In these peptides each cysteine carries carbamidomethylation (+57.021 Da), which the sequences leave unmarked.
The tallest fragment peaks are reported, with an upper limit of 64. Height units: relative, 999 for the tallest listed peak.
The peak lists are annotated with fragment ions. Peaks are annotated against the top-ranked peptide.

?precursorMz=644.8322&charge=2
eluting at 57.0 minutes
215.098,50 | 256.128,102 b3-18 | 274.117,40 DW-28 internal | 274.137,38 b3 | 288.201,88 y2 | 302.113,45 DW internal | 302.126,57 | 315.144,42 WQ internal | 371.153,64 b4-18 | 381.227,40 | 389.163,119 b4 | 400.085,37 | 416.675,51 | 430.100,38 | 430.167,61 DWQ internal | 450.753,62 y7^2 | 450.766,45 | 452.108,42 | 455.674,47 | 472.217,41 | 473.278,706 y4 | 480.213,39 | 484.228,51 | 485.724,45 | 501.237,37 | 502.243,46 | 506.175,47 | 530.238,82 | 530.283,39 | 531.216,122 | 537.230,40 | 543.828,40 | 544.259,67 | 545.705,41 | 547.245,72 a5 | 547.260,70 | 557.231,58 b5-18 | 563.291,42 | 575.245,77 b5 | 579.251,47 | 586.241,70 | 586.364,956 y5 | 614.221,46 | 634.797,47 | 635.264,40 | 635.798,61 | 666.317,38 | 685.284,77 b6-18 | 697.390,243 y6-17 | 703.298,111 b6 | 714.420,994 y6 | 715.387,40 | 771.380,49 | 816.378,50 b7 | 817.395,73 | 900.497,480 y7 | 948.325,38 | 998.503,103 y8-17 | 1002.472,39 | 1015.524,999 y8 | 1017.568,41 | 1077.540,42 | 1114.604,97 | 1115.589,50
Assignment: SSVDWQIGQLR 99%
Molecular formula: C56H89N17O18
Precursor error: -5.7 ppm
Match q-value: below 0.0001
Source protein: Argininosuccinate lyase (ASL, Q3SZJ0)
Residues: 446-456
Observed mass: 1287.650 Da
Order not shown by the fragments: S1-V3, G8-Q9, L10-R11

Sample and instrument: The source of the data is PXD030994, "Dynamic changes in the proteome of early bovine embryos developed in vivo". Biological source: Bos taurus. Sample details: strain: Holstein (donor dams); material: pooled embryos; setting: developed in vivo; time: blastocyst. Protease used: trypsin. The experiment used timsTOF Pro as its mass spectrometer.